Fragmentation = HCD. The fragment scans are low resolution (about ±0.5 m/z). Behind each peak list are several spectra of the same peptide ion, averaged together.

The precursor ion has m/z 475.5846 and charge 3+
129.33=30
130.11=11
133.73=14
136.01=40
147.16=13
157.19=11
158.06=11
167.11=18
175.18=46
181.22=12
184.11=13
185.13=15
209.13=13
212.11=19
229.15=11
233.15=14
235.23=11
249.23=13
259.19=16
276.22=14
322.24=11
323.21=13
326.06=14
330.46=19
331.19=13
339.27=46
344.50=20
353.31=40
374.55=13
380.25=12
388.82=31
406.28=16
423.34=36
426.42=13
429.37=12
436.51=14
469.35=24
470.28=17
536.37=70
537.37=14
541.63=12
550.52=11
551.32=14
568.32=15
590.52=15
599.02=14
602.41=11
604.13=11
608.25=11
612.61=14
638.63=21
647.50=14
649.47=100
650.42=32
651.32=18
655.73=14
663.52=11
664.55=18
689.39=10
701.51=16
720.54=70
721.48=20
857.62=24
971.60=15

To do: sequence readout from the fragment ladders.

For the precursor at m/z 475.5846 in charge state 3+, the neutral mass is 1423.732 Da.

y-ion ladder, read starting at the C-terminus, from H2O plus a proton (19.018):
y1 175.18: +156.16 = R
y2 276.22: +101.04 = T
y3 423.34: +147.12 = F
y4 536.37: +113.03 = L/I
y5 649.47: +113.10 = L/I
y6 720.54: +71.07 = A
y7 857.62: +137.08 = H
y8 971.60: +113.98 = N
What is left from the last y ion to MH+: 453.14 = unidentified residues

Reading the b ions from the N-terminus, with a proton (1.007) as the start:
b2 212.11: +211.10 = a mass that would fit N + P
b(n) 568.32: +356.21 = unidentified residues

Between the cleavages of b 212.11 and y 971.60, by the precursor mass: 242.04 = a mass that would fit E + L/I, or K/Q + N

These steps get as far as {211.10}{242.04}NHALLFTR, leaving the gaps open. L stands for leucine or isoleucine, which have the same mass.

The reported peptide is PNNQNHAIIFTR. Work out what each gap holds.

Gap 211.10 -> PN (211.096)
Gap 242.04 -> NQ (242.102)
Its calculated mass is 1423.732 Da, and the precursor gives 1423.732.

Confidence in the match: confident, 99%
Peak identities: {"y1-18": 157.19, "y1": 175.18, "a2": 184.11, "b2": 212.11, "y2-17": 259.19, "y2": 276.22, "b6^2+": 353.31, "b7^2+": 388.82, "y3-17": 406.28, "y3": 423.34, "y7^2+": 429.37, "y4": 536.37, "y4 isotope": 537.37, "y9^2+": 550.52, "b5-17": 551.32, "b5": 568.32, "y5": 649.47, "y5 isotope": 650.42, "y11^2+": 664.55, "y6": 720.54, "y6 isotope": 721.48, "y7": 857.62, "y8": 971.60}